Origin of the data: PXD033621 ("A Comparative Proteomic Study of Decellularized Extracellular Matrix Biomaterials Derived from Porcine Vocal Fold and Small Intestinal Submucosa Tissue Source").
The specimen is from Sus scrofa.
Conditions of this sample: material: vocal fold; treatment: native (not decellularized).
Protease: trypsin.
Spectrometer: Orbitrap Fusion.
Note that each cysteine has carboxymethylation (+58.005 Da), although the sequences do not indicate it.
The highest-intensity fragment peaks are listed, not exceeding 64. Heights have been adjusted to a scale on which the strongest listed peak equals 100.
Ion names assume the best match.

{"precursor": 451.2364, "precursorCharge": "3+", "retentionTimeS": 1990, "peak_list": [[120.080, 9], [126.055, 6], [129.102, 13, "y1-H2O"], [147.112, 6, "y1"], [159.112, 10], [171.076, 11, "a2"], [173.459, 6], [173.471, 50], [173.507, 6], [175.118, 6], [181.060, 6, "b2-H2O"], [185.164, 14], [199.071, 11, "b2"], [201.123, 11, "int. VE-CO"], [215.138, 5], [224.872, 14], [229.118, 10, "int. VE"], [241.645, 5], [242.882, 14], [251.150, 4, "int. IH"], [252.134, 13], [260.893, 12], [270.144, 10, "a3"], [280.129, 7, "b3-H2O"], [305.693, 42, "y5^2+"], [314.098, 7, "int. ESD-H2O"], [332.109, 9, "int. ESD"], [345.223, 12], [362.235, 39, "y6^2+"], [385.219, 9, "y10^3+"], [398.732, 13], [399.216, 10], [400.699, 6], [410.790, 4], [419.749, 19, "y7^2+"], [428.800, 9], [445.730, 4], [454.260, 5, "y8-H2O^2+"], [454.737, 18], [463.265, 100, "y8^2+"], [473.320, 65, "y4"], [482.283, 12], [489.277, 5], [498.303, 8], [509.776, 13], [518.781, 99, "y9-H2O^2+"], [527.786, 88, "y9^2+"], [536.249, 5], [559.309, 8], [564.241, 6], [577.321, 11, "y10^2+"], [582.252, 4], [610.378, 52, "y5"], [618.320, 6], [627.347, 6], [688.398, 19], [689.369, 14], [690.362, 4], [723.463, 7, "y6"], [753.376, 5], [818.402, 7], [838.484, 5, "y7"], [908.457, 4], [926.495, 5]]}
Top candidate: (pyro)-QSVESDIHGLRK, confident
Elemental formula: C57H94N18O20; Mass error: -1.3 ppm; Source protein: Keratin 18 (KRT18, A0A5G2RBD3); Location: 169-180; Taxon: Sus scrofa; Measured neutral mass: 1350.687 Da